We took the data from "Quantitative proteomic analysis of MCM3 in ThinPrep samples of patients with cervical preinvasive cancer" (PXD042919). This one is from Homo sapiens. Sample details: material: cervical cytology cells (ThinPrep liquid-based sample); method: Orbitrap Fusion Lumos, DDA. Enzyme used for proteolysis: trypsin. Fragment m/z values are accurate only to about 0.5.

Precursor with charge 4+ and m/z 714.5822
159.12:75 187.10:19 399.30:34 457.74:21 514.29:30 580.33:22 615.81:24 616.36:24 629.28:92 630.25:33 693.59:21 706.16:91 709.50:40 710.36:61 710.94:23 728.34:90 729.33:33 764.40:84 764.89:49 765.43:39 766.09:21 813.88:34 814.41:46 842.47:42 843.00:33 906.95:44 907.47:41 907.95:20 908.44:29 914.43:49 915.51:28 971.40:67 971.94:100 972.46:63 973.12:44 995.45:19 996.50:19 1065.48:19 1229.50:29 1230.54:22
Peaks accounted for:
ion	m/z
imm(W)	159.12
y(3)	399.30
y(7)++	457.74
y(4)	514.29
y(5)	629.28
y(5) iso1	630.25
y(6)	728.34
y(6) iso1	729.33
b(14)++	764.40
b(15)++ or y(14)++	813.88
b(16)++	842.47
b(17)++	906.95
y(7)	914.43
y(7) iso1	915.51
b(18)++	971.94
y(10)	1229.50
Peptide matches:
1. RCVTEGQGDRQPTVVGEEWVDDHSR, 90%
Theoretical neutral mass: 2854.3053 Da
Mass error: -1.9 ppm
Backbone bonds with an ion: 9 of 24
Measured neutral mass: 2854.300 Da